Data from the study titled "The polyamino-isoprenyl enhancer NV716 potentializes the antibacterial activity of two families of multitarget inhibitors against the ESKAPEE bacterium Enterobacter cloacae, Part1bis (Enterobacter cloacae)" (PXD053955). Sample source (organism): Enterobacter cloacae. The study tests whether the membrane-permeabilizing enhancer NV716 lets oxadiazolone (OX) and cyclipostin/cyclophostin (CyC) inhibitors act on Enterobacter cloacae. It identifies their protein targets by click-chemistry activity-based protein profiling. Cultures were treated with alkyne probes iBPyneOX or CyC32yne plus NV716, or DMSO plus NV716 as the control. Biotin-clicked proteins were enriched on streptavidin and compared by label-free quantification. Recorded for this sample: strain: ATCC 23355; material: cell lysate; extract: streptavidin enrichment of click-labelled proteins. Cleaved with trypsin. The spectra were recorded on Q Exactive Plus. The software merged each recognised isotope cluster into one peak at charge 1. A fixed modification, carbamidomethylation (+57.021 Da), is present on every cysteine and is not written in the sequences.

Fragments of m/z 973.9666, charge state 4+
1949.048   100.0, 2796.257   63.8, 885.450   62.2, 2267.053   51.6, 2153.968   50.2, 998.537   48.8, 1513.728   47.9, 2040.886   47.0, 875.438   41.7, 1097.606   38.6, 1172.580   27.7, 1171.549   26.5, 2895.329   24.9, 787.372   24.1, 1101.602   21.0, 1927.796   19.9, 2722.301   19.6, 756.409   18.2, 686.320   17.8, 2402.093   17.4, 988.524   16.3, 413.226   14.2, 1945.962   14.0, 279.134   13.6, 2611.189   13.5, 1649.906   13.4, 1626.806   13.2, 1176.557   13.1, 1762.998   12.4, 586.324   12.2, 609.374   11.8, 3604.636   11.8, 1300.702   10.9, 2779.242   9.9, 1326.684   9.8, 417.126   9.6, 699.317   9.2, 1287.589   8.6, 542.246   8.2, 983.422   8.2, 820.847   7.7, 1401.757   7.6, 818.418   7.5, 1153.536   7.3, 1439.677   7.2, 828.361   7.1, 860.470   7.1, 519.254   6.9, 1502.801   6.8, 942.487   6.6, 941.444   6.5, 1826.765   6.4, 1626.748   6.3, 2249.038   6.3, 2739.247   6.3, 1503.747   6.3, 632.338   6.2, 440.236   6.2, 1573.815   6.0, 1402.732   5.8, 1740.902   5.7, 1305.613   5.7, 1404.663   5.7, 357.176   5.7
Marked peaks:
m/z 413.226: y3
m/z 686.320: y6
m/z 787.372: y7
m/z 1171.549: y10
m/z 820.847: y14++
m/z 1826.765: y16
m/z 1927.796: y17
m/z 2040.886: y18
m/z 2153.968: y19
m/z 2267.053: y20
m/z 1305.613: y23++
m/z 2739.247: y24
m/z 2796.257: y25
m/z 2895.329: y26
m/z 609.374: b5
m/z 756.409: b6
m/z 885.450: b7
m/z 998.537: b8
m/z 1097.606: b9
m/z 1513.728: b13
m/z 1626.806: b14
m/z 2722.301: b24
m/z 1153.536: y10-H2O
m/z 2249.038: y20-H2O
m/z 2779.242: y25-NH3
m/z 1949.048: b17-NH3
m/z 417.126: internal GEDD
Best hit: RLPELM[Oxidation]ELVGEDDILILTADHGCDPTWTGTDHTR
Conf.: 0.99
Mods: oxidation on M6; Monoisotopic mass: 3891.8408 Da; Mass error: -0.9 ppm; Share of listed intensity explained: 66%; Bond coverage: 18 of 33; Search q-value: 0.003; Source protein: Phosphopentomutase (deoB, A0AAW6S8W1); Protein positions: 328-361; Protein's organism: Enterobacter cloacae; Neutral mass: 3891.837 Da